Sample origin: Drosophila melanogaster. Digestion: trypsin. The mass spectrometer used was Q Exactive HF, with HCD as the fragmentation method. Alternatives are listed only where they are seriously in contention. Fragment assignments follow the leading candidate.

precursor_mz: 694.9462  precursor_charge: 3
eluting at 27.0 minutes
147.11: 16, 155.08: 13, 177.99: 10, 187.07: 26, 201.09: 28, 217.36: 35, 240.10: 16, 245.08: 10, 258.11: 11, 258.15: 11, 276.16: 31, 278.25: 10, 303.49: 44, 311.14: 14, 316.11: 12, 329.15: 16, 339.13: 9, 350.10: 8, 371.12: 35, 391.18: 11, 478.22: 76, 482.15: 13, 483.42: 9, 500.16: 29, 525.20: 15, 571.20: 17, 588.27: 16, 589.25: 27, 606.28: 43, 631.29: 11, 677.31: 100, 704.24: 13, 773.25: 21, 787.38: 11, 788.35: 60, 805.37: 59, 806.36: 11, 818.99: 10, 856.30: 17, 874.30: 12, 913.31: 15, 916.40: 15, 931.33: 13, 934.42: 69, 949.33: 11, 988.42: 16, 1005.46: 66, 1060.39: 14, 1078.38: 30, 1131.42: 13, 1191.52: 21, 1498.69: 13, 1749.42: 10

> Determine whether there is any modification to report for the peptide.
No, none.

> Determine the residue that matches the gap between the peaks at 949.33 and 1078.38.
A gap of 129.05 fits glutamate (E), residue mass 129.04.

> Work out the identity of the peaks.
147.11 → y1 +K
276.16 → y2 +E
391.18 → y3 +D
478.22 → y4 +S
606.28 → y5 +Q
677.31 → y6 +A
805.37 → y7 +Q
934.42 → y8 +E
1005.46 → y9 +A
1191.52 → y11 +GE
187.07 → b2 +EG
704.24 → b7
949.33 → b10 +STG
1078.38 → b11 +E
258.15 → y2-H2O
588.27 → y5-H2O
589.25 → y5-NH3
788.35 → y7-NH3
916.40 → y8-H2O
988.42 → y9-NH3
371.12 → b4-H2O
500.16 → b5-H2O
571.20 → b6-H2O
773.25 → b8-H2O
874.30 → b9-H2O
931.33 → b10-H2O
1060.39 → b11-H2O
1131.42 → b12-H2O
201.09 → int EA
240.10 → int EQ-H2O
245.08 → int DE
258.11 → int EQ
311.14 → int AEQ-H2O
316.11 → int DEA
329.15 → int AEQ

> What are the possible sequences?
  EGSDEADSTGEAEQAQSDEK: 99%

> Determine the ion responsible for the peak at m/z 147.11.
You are looking at y1 at m/z 147.11, which corresponds to the last residue (K), charge 1+.